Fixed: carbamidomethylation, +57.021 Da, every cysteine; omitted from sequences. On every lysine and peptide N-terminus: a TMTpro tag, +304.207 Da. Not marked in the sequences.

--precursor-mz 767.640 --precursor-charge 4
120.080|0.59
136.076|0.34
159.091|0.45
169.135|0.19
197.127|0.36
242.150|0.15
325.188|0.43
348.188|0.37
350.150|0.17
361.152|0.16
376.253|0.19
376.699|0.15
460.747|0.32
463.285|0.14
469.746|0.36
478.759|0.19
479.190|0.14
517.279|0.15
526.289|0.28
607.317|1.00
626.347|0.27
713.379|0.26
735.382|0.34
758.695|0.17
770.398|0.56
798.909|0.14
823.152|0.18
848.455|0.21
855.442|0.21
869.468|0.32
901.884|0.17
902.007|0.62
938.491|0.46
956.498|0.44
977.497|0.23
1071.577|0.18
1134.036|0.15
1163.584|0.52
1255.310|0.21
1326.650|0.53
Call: ASYSGVSLFSNPVQYWEIQPSTFR (confident, 99%)
PTMs: only the fixed ones
Explained intensity: 67%
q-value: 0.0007
Order not fixed by the main ion series: L8-Q14, P20-R24
What each peak is: 607.317 [y5], 735.382 [y6], 848.455 [y7], 977.497 [y8], 1163.584 [y9], 1326.650 [y10], 376.253 [b1], 463.285 [b2], 626.347 [b3], 713.379 [b4], 770.398 [b5], 869.468 [b6], 956.498 [b7], 938.491 [b7-H2O], 169.135 [int. PV-CO], 197.127 [int. PV], 242.150 [int. IQ], 325.188 [int. PVQ], 350.150 [int. YW], 479.190 [int. YWE], 120.080 [immonium F], 136.076 [immonium Y], 159.091 [immonium W]

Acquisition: The origin of the sample is Homo sapiens. Sample details: run type: fraction series; material: spinal cord tissue; extract: high-pH reversed-phase peptide fraction; fraction: 23. Cleavage enzyme: trypsin. Run on Orbitrap Astral, fragmented with HCD.